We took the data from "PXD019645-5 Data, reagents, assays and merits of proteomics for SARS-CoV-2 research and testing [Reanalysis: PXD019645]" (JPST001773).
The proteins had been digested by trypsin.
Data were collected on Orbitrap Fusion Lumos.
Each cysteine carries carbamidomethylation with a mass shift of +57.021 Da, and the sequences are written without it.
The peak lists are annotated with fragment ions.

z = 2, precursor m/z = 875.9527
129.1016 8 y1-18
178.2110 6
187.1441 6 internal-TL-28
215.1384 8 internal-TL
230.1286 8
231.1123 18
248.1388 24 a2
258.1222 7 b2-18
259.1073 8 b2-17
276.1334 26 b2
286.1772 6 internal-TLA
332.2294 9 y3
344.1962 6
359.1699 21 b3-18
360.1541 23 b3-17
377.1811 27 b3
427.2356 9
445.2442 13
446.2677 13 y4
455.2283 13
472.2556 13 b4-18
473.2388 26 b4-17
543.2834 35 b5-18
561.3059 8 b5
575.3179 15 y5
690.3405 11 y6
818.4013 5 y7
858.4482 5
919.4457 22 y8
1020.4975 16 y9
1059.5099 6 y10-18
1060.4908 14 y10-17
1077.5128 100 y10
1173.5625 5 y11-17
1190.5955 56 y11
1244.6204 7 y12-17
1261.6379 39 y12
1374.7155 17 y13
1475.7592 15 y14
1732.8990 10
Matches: {"QFTLALGTTQDENGKK": "confident, 99%"}
Modifications: none; Formula: C75H123N21O27; Calculated monoisotopic mass: 1749.8897 Da; Precursor error: +0.6 ppm; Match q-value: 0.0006